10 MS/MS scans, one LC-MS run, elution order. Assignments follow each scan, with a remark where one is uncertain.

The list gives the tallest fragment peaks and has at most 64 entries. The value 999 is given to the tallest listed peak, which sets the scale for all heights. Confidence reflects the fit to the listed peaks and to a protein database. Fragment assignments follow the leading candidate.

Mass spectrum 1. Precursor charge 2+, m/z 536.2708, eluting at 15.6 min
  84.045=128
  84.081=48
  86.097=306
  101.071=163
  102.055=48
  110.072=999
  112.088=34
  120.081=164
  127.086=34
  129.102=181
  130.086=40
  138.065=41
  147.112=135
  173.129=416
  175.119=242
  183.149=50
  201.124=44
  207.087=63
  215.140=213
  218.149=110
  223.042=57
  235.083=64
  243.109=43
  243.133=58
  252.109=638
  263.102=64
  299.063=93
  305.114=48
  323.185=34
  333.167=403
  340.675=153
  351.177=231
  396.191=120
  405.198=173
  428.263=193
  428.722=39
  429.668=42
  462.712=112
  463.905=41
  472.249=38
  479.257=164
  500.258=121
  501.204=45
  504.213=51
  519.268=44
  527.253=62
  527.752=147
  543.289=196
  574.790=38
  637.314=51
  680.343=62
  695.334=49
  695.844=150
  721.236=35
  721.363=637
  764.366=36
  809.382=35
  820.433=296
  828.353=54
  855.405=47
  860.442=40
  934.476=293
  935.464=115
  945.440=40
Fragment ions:
175.119	y1 +R
721.363	y6
820.433	y7 +V
934.476	y8 +N
252.109	b2 +HN
351.177	b3 +V
519.268	y4-H2O
235.083	b2-NH3
333.167	b3-H2O
323.185	a3
527.752	prec-NH3²⁺
84.045	immonium Q-NH3
101.071	immonium Q
110.072	immonium H
112.088	immonium R-NH3
120.081	immonium F
Candidates:
  HNVPSQFSR [65%]

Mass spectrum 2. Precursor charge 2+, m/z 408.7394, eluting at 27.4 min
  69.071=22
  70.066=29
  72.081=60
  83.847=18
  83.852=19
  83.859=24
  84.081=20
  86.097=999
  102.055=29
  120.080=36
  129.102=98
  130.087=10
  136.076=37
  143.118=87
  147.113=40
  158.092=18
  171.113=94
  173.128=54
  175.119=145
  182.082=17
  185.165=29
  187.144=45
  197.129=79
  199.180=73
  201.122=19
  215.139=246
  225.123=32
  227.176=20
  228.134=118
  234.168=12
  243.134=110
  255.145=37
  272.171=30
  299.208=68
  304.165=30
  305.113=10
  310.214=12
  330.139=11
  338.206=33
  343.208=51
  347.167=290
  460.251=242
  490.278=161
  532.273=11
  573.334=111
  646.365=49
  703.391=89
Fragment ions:
175.119	y1 +R
272.171	y2 +P
343.208	y3 +A
490.278	y4 +F
646.365	y6 +GV
703.391	y7 +G
171.113	b2 +LG
228.134	b3 +G
158.092	y1-NH3
255.145	y2-NH3
143.118	a2
304.165	internal GVF
70.066	immonium P
72.081	immonium V
86.097	immonium L/I
120.080	immonium F
Candidates:
  LGGVFAPR [90%]

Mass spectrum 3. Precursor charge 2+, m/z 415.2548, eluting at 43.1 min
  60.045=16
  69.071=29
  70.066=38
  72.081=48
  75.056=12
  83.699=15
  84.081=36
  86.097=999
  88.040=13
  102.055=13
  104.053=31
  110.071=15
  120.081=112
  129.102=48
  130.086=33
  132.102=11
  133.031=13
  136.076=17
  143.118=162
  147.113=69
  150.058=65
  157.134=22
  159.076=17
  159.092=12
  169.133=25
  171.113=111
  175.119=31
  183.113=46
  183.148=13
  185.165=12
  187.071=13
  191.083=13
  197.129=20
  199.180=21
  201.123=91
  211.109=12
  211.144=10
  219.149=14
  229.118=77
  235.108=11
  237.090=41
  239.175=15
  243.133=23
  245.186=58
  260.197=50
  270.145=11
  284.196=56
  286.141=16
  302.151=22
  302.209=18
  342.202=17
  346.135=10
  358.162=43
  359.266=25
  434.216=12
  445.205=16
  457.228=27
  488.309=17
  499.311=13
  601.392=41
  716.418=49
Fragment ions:
147.113	y1 +K
260.197	y2 +L
359.266	y3 +V
488.309	y4 +E
601.392	y5 +I
716.418	y6 +D
229.118	b2 +LD
342.202	b3 +I
129.102	y1-H2O
130.086	y1-NH3
211.109	b2-H2O
201.123	a2
243.133	internal IE
358.162	internal DIE
457.228	internal DIEV
72.081	immonium V
84.081	immonium K-NH3
86.097	immonium L/I
88.040	immonium D
102.055	immonium E
Candidates:
  LDIEVLK [65%]
  IDLEVLK [30%]

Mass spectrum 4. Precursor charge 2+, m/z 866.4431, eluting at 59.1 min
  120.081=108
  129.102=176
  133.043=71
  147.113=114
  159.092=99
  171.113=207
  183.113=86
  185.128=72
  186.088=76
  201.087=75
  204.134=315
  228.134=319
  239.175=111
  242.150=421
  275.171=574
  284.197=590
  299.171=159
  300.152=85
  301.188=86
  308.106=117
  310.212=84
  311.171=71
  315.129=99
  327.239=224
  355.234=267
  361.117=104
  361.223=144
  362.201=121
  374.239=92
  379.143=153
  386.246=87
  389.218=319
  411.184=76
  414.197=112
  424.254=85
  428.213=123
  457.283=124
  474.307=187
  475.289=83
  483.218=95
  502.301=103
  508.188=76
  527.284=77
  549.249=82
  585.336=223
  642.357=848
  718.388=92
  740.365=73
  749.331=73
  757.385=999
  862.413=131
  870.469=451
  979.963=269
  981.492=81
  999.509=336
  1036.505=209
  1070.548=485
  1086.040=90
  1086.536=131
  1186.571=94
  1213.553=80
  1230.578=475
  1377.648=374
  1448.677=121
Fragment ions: none made
Candidates: unknown

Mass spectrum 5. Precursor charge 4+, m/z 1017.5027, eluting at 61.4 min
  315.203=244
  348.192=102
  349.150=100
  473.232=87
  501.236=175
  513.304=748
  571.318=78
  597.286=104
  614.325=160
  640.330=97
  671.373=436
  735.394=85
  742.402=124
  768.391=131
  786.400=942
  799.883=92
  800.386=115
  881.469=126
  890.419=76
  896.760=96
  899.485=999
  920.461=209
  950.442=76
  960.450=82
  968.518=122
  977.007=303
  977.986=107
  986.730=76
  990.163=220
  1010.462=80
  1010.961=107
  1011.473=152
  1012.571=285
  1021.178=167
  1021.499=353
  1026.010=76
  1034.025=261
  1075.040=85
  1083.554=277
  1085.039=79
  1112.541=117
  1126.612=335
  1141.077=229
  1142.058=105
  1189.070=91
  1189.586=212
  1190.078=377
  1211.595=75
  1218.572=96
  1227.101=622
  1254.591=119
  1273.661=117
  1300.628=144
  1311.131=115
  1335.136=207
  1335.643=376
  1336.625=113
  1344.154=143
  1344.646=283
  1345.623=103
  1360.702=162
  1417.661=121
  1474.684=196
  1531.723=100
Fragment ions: none made
Candidates: no peptide assigned

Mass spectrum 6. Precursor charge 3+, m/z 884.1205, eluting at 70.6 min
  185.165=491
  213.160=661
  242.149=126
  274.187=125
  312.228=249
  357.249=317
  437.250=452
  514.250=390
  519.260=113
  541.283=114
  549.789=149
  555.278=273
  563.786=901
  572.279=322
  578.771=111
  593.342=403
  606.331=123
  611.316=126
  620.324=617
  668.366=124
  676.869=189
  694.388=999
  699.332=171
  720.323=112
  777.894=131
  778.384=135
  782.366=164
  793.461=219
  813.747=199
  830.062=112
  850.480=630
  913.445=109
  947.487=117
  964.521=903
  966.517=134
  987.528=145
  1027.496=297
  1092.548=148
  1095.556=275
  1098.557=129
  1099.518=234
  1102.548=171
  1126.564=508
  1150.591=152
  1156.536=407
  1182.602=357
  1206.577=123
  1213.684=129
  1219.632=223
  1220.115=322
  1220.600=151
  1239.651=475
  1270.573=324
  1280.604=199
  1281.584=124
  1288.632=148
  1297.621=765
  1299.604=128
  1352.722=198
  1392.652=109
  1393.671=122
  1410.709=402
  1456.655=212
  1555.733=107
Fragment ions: none made
Candidates: no reliable match

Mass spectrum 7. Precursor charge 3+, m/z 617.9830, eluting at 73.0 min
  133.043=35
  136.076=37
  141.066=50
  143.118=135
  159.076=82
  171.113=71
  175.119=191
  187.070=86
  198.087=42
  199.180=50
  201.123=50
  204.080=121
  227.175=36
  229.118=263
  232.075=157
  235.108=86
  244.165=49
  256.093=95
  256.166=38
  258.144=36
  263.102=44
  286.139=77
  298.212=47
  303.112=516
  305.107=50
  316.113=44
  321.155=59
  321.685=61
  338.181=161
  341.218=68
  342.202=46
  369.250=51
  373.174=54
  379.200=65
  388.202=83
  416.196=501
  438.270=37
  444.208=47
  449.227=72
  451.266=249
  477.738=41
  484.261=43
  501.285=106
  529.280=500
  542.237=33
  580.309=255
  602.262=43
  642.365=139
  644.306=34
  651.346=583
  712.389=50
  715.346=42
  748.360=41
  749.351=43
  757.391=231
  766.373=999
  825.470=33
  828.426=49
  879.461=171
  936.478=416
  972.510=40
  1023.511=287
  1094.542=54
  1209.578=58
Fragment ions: none made
Candidates: unknown

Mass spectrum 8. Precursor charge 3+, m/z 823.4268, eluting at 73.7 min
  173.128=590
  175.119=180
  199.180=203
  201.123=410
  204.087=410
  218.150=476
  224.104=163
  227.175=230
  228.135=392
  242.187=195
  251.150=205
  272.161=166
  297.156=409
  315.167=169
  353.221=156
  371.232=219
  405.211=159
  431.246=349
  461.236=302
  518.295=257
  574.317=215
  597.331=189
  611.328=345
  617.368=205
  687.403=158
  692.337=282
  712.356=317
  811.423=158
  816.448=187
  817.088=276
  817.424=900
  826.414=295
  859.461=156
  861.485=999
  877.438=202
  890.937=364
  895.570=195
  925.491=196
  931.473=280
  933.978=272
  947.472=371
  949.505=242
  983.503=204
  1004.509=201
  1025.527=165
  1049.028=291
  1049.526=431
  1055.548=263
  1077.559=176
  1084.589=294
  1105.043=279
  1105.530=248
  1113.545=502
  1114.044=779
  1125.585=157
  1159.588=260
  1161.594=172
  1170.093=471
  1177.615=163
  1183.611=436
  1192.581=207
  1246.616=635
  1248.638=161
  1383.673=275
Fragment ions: none made
Candidates: unidentified

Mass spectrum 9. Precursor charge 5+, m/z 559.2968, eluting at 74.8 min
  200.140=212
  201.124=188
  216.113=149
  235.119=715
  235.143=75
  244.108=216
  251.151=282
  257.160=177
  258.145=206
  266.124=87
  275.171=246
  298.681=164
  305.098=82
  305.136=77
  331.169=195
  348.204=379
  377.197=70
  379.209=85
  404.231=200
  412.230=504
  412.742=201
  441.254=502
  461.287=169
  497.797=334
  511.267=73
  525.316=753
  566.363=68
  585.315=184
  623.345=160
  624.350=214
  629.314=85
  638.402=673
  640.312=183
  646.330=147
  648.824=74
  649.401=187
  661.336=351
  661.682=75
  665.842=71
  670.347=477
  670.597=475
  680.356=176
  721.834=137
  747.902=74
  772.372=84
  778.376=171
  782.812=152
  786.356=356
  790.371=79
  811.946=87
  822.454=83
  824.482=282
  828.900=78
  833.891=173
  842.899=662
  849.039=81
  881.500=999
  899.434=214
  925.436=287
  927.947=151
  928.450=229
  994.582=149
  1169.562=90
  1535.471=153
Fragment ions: none made
Candidates: no reliable match

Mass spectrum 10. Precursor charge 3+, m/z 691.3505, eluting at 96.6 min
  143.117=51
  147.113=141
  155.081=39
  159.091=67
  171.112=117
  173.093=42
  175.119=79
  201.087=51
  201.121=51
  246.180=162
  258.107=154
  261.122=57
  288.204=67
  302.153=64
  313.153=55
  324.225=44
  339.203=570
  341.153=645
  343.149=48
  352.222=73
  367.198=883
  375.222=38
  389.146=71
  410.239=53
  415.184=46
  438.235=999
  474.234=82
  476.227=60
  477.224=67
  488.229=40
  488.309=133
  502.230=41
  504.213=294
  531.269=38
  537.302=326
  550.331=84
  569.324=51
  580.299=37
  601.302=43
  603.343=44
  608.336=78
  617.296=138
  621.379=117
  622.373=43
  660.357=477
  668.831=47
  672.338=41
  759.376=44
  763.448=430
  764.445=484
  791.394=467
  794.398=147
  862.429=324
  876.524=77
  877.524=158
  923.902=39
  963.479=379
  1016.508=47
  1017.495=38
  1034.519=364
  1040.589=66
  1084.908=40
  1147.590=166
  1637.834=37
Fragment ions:
147.113	y1 +K
246.180	y2 +V
375.222	y3 +E
488.309	y4 +L
603.343	y5 +D
660.357	y6 +G
791.394	y7 +M
862.429	y8 +A
963.479	y9 +T
1034.519	y10 +A
1147.590	y11 +L
367.198	b4
438.235	b5 +A
537.302	b6 +V
608.336	b7 +A
794.398	b9 +EG
1016.508	y10-H2O
1017.495	y10-NH3
759.376	y15-H2O²⁺
155.081	a2
339.203	a4
410.239	a5
143.117	internal AV-CO
171.112	internal AV
173.093	internal AT
201.087	internal AE
258.107	internal AEG
302.153	internal GML
389.146	internal AEGM
415.184	internal GDLE
Candidates:
  (-17.03)-QAALAVAEGMLATAMGDLEVK [99%]

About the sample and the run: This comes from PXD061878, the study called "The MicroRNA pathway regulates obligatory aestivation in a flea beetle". This sample is of Psylliodes chrysocephalus origin. The sample: material: whole body, adult females (pool of 4). Enzyme used for proteolysis: trypsin. Data were collected with HCD fragmentation on Q Exactive.